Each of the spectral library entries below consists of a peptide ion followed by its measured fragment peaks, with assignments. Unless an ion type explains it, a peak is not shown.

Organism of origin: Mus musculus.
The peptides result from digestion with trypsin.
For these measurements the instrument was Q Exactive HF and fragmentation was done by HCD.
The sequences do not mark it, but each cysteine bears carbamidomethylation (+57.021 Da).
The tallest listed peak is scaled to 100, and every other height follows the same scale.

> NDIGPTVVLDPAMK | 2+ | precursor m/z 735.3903
129.103 40 [y1-H2O] | 130.087 12 [y1-NH3] | 147.113 14 [y1] | 169.097 13 [int. PA] | 171.113 6 [int. IG] | 173.129 9 [int. TV-CO] | 181.097 11 [int. PT-H2O] | 199.108 8 [int. PT] | 201.124 11 [int. TV] | 202.082 22 [a2]
230.078 61 [b2] | 238.119 9 [int. GPT-H2O] | 256.130 9 [int. GPT] | 278.154 14 [y2] | 284.125 11 [int. DPA] | 300.138 8 [int. PAM] | 343.161 16 [b3] | 349.191 6 [y3] | 355.198 6 [int. GPTV] | 446.244 100 [y4]
561.272 8 [y5] | 625.361 6 [int. PTVVLD] | 674.355 16 [y6] | 773.423 16 [y7] | 1070.592 10 [y10] | 1127.615 23 [y11]
Chance of being right: 99%